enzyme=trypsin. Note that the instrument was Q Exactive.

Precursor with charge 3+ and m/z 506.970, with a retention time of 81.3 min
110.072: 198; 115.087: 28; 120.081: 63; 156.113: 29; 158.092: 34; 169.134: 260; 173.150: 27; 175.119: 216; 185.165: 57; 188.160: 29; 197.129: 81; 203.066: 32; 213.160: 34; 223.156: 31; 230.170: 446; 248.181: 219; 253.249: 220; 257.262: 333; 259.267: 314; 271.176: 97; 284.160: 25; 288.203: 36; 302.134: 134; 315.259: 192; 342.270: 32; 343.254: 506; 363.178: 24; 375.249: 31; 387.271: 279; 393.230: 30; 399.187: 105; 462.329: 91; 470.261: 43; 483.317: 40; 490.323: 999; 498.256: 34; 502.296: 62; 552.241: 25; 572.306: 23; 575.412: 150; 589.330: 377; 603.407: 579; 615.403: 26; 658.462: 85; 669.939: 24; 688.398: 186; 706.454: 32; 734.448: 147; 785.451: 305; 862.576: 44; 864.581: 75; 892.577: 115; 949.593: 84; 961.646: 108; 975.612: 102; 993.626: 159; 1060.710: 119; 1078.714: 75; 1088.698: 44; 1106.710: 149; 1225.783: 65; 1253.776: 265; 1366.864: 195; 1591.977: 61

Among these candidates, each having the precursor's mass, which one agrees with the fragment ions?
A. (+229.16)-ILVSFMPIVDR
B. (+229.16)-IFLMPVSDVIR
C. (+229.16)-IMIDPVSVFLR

B, sequence (+229.16)-IFLMPVSDVIR. The number of matched b and y ions is 3 for A, 12 for B and 3 for C.

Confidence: 99%
Identified fragments: 120.081 [imm F] | 158.092 [y1-NH3] | 169.134 [int(PV-CO)] | 175.119 [y1] | 185.165 [int(VI-CO)] | 197.129 [int(PV)] | 203.066 [int(SD)] | 213.160 [int(VI)] | 230.170 [tag ion] | 271.176 [y2-NH3] | 284.160 [int(PVS)] | 288.203 [y2] | 302.134 [int(VSD)] | 315.259 [a1] | 343.254 [b1] | 387.271 [y3] | 393.230 [y7²⁺] | 399.187 [int(PVSD)] | 462.329 [a2] | 490.323 [b2] | 498.256 [int(PVSDV)] | 502.296 [y4] | 572.306 [y5-NH3] | 575.412 [a3] | 589.330 [y5] | 603.407 [b3] | 688.398 [y6] | 706.454 [a4] | 734.448 [b4] | 785.451 [y7]